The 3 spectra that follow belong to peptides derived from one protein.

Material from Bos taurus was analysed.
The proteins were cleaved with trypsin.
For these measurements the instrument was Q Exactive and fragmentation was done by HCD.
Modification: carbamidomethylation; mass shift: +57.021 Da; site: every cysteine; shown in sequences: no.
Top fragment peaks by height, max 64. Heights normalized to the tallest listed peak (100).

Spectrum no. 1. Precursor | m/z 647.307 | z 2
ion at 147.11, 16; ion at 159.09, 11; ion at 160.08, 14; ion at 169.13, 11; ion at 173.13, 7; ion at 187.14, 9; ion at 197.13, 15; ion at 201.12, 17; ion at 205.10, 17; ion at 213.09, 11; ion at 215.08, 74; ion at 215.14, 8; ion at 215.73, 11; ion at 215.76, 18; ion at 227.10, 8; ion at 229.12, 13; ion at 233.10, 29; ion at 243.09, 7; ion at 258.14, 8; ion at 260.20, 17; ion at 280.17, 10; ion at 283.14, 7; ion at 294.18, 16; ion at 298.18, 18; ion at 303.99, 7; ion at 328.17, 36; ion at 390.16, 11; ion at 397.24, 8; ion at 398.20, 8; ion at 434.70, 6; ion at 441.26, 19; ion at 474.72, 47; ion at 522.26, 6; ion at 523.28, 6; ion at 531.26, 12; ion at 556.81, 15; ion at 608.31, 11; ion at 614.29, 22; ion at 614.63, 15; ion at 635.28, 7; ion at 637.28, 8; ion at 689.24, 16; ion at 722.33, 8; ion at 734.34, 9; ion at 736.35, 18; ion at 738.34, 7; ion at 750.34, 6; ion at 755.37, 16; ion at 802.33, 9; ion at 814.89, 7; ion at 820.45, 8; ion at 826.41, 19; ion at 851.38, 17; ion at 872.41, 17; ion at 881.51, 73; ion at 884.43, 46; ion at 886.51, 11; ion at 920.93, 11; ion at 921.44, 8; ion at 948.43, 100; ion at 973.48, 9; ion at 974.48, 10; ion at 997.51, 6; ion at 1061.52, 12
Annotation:
* 147.11 = y_1
* 205.10 = a_2
* 215.08 = b_2-H2O
* 233.10 = b_2
* 260.20 = y_2
* 328.17 = b_3-H2O
* 474.72 = y_8^2
* 522.26 = y_4
* 531.26 = y_9^2
* 637.28 = y_5
* 736.35 = y_6
* 851.38 = y_7
* 884.43 = y_8-CH4SO
* 948.43 = y_8
* 997.51 = y_9-CH4SO
* 1061.52 = y_9
Top hit: MTLPDVDM(ox)DLK
Certainty: 99%

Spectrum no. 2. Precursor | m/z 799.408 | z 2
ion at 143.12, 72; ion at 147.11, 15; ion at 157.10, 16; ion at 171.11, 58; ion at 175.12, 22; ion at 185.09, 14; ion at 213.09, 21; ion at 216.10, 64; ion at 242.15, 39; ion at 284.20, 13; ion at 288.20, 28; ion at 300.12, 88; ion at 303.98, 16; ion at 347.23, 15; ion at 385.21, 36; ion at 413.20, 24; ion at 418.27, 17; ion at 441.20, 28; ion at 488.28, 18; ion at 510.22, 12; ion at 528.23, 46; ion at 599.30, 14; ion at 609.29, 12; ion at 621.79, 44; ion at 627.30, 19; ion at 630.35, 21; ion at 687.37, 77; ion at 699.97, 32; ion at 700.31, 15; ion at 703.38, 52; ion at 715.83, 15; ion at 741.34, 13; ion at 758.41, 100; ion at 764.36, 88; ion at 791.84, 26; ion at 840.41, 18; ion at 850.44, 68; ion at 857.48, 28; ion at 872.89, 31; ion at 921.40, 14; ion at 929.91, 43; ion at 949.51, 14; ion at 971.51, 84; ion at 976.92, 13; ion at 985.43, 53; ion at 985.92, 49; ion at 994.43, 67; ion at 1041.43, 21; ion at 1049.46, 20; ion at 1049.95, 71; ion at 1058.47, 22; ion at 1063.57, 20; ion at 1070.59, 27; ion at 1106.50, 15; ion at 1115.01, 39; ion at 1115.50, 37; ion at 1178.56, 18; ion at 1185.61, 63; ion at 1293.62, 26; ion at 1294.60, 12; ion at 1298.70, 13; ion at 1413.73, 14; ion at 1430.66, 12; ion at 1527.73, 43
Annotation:
* 147.11 = y_1
* 157.10 = a_2
* 185.09 = b_2
* 300.12 = b_3
* 347.23 = y_3
* 385.21 = a_4
* 413.20 = b_4
* 418.27 = y_4
* 441.20 = int PDID
* 510.22 = b_5-H2O
* 528.23 = b_5
* 599.30 = a_6
* 609.29 = b_6-H2O
* 627.30 = b_6
* 630.35 = y_6
* 687.37 = y_7
* 741.34 = b_7
* 758.41 = y_8
* 840.41 = b_8
* 857.48 = y_9
* 971.51 = y_10
* 1070.59 = y_11
* 1185.61 = y_12
* 1298.70 = y_13
* 1413.73 = y_14
Top hit: SPDIDVNVAGPDASLK
Certainty: 99%
Likely interfering peptide: AVLQENGCPHDDNVFSQAELR/3 at m/z 800.37, with b_2 171.11, y_1 175.12, b_3 284.20, y_2 288.20, y_4 488.28, y_6 703.38, y_7 850.44, y_8 949.51, b_10 1106.50, y_12 1430.66, y_13 1527.73

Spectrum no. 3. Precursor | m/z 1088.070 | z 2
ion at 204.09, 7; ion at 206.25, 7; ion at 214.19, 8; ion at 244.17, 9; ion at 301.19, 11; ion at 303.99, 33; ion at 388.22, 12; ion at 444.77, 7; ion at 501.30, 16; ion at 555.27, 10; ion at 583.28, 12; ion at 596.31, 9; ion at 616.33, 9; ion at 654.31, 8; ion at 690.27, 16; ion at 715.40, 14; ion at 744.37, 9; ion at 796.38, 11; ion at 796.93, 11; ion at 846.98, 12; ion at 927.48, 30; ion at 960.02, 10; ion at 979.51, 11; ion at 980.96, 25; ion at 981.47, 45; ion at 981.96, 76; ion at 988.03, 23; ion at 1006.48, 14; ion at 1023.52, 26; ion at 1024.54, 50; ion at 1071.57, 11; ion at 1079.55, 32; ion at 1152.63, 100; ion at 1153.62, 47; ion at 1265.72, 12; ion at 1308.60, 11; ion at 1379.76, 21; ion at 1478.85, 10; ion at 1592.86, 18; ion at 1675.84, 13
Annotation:
* 244.17 = y_2
* 301.19 = y_3
* 388.22 = y_4
* 501.30 = y_5
* 583.28 = b_6
* 616.33 = y_6
* 715.40 = y_7
* 796.38 = b_8
* 796.93 = y_15^2
* 927.48 = y_9
* 979.51 = y_19-NH3^2
* 988.03 = y_19^2
* 1006.48 = b_10-NH3
* 1023.52 = b_10
* 1079.55 = parent-NH3^2
* 1152.63 = y_11
* 1265.72 = y_12
* 1379.76 = y_13
* 1478.85 = y_14
* 1592.86 = y_15
Top hit: AEGPEVNVNLPKPDVDISGPK
Certainty: 99%

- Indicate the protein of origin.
  AHNAK nucleoprotein (AHNAK, A0A3Q1NE82).